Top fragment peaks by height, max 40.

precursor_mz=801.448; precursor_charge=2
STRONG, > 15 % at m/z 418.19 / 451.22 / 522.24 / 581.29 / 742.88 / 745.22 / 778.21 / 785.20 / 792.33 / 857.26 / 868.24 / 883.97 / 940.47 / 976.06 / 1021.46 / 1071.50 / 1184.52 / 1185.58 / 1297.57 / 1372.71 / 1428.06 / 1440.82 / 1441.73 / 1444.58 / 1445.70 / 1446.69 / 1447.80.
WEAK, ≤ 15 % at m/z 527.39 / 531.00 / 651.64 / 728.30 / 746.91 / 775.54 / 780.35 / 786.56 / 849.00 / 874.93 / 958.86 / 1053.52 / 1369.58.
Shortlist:
#1 (itraq8)-LYFETINLER: 0.99
Matched intensity: 38%
Bond coverage: 5 of 9
Protein match: Multifunctional protein URA2 (URA2, P07259)
Neutral mass: 1600.881 Da
Order not shown by the fragments: F3-E4, T5-I6, L8-R10
Peaks accounted for:
418.19: b1
581.29: b2
728.30: b3 or y6-NH3
745.22: y6
792.33: precursor-H2O++
857.26: b4
940.47: b5-H2O
1021.46: y8
1053.52: b6-H2O
1071.50: b6
1184.52: y9
1185.58: b7

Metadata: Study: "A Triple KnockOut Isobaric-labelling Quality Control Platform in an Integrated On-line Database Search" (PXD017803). Taxon: Saccharomyces cerevisiae. Cleavage enzyme: trypsin. How were the ions fragmented? By CID. The fragment scans are low resolution (about ±0.5 m/z).